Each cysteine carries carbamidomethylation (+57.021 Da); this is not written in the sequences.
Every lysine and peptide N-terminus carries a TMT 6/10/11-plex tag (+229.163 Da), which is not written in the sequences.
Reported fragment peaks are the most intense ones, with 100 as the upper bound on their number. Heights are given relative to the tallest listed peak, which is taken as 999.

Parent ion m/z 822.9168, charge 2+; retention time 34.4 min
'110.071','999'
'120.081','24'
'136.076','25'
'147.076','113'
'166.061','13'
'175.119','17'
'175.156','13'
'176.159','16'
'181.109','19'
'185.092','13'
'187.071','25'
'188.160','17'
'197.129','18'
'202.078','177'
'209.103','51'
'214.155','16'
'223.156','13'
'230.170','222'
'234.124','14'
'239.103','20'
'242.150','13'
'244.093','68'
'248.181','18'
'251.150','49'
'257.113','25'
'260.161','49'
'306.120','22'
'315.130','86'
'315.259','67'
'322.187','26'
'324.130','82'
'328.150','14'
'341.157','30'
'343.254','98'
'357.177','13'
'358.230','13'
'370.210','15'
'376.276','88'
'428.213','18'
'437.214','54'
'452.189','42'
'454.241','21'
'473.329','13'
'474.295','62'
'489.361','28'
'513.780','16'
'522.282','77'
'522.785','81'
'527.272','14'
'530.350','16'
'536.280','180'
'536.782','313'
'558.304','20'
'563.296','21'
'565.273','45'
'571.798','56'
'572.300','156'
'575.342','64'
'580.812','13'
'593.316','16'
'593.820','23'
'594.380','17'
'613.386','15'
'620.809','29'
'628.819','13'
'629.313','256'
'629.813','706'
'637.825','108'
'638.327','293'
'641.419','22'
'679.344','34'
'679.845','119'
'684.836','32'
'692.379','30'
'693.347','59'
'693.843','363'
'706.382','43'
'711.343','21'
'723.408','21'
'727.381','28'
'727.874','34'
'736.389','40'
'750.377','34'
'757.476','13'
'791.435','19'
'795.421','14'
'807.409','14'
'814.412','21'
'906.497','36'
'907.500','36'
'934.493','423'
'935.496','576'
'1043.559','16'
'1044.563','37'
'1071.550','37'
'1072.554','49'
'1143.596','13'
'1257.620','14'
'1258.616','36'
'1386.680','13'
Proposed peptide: IMTMDLHADQIQ, probability 0.99
Modified residues: only the fixed ones | Precursor mass error: -1.4 ppm | Backbone bonds with an ion: 10 of 11 | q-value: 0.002 | Peptide ends: one end was not made by the enzyme
Peak labels:
- y1, 147.076
- y2, 260.161
- y6, 711.343
- b1, 343.254
- b2, 474.295
- b3, 575.342
- b4, 706.382
- b6, 934.493
- b7, 1071.550
- b7++, 536.280
- b8++, 571.798
- b9, 1257.620
- b9++, 629.313
- b10++, 693.347
- y2-H2O, 242.150
- y3-H2O, 370.210
- b7-H2O++, 527.272
- a1, 315.259
- a6, 906.497
- a7, 1043.559
- prec-NH3++, 814.412
- internal ADQ, 315.130
- internal LHA, 322.187
- internal HAD, 324.130
- internal DQI, 357.177
- internal ADQI, 428.213
- internal DLHA, 437.214
- internal HADQ, 452.189
- immonium H, 110.071
- whole tag, 230.170
- a6 M+1, 907.500
- b7 M+1, 1072.554

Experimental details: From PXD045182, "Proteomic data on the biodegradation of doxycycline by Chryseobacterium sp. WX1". Sample origin: Chryseobacterium sp. P567. Experimental condition: strain: WX1; material: cells; time: 24 h; medium: doxycycline degradation medium. Cleaved with trypsin. Fragmentation by HCD; spectra measured on Orbitrap Exploris 480.